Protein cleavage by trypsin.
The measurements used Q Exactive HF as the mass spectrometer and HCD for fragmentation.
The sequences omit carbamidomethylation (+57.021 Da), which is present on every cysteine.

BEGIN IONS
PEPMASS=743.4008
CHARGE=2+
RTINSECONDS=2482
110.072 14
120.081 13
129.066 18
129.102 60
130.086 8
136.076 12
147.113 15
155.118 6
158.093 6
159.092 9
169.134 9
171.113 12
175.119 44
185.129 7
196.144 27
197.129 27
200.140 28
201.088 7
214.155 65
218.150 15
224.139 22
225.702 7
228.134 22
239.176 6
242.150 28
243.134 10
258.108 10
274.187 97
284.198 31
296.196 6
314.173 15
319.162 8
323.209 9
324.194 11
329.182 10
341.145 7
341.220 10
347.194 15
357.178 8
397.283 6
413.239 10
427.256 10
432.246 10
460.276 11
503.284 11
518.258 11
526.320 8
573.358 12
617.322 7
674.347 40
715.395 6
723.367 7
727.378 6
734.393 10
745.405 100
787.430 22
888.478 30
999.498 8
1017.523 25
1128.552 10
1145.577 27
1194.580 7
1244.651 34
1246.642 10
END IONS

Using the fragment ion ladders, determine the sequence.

The precursor m/z of 743.4008 at charge 2+ translates to a neutral mass of 1484.787 Da.

y series (read from the C-terminus; start 19.018, water plus a proton):
y1 175.119: +156.101 = R
y2 274.187: +99.068 = V
y4 518.258: +244.071 = possibly D + E, or M(+15.99) + P (order not shown)
y5 617.322: +99.064 = V
y6 674.347: +57.025 = G
y7 787.430: +113.083 = L/I
y8 888.478: +101.048 = T
y9 1017.523: +129.045 = E
y10 1145.577: +128.054 = Q
y11 1244.651: +99.074 = V
From the final y ion to the whole peptide (MH+): 241.14 = possibly L/I + Q (order not shown)

b series, read from the N-terminus, beginning at a proton (1.007):
b2 242.150: +241.143 = possibly L/I + Q (order not shown)
b3 341.220: +99.070 = V

Result: [gap 241.143]VQETLGV[gap 244.071]VR, incomplete where a mass is shown. L is written for L/I.

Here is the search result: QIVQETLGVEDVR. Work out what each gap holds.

Gap 241.143 -> QI (241.143)
Gap 244.071 -> ED (244.070)
Peptide mass: 1484.783 Da (calculated).

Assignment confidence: high
Marked peaks:
- y1-NH3, 158.093
- int(LG), 171.113
- y1, 175.119
- int(VQ-CO), 200.140
- a2, 214.155
- b2-H2O, 224.139
- int(VQ), 228.134
- b2, 242.150
- int(QE), 258.108
- y2, 274.187
- b3-H2O, 323.209
- b3-NH3, 324.194
- b3, 341.220
- int(VQE), 357.178
- y4, 518.258
- y5, 617.322
- y6, 674.347
- precursor-H2O(2+), 734.393
- y7, 787.430
- y8, 888.478
- y9, 1017.523
- y10-NH3, 1128.552
- y10, 1145.577
- y11, 1244.651